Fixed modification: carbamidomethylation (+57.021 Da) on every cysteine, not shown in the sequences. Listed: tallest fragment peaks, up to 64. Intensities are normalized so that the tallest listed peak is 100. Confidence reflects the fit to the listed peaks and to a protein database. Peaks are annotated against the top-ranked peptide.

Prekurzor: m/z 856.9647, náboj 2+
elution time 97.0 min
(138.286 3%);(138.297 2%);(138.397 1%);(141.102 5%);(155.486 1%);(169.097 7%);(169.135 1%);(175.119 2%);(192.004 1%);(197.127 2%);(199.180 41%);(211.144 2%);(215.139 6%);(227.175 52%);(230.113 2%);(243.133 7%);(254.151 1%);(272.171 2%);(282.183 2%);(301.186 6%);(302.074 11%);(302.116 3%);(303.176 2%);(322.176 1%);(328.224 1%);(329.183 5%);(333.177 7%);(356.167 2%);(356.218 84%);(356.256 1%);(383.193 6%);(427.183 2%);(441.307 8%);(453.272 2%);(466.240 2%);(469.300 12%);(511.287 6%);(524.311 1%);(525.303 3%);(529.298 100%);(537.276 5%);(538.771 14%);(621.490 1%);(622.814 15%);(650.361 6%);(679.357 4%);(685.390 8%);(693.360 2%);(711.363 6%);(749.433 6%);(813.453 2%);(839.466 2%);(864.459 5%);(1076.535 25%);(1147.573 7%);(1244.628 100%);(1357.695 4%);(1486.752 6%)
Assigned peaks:
141.102 PA-28 internal
169.097 PA internal
175.119 y(1)
199.180 a(2)
211.144 LP internal
215.139 IE-28 internal
227.175 b(2)
243.133 IE internal
303.176 y(2)
328.224 a(3)
356.218 b(3)
427.183 PDDV internal
441.307 a(4)
453.272 IELP internal
466.240 y(3)
469.300 b(4)
537.276 y(4)
538.771 y(9)^2
622.814 y(11)^2
650.361 y(5)
679.357 y(12)^2
749.433 y(6)
864.459 y(7)
1076.535 y(9)
1147.573 y(10)
1244.628 y(11)
1357.695 y(12)
1486.752 y(13)
Likeliest peptide: LIELPAPDDVIAYQR (confident, 99%)
Theoretical neutral mass: 1711.9145 Da
Backbone bonds with an ion: 12 of 14

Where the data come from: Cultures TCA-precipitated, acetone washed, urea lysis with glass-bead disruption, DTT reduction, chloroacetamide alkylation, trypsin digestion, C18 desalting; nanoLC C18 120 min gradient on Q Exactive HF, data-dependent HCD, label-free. Sample details: organism: Liquorilactobacillus hordei; strain: TMW 1.1822; material: whole culture cells; treatment: none (single culture); time: 10 hour; medium: water kefir medium. Protease: trypsin. The instrument was Q Exactive HF, and the fragmentation method was HCD.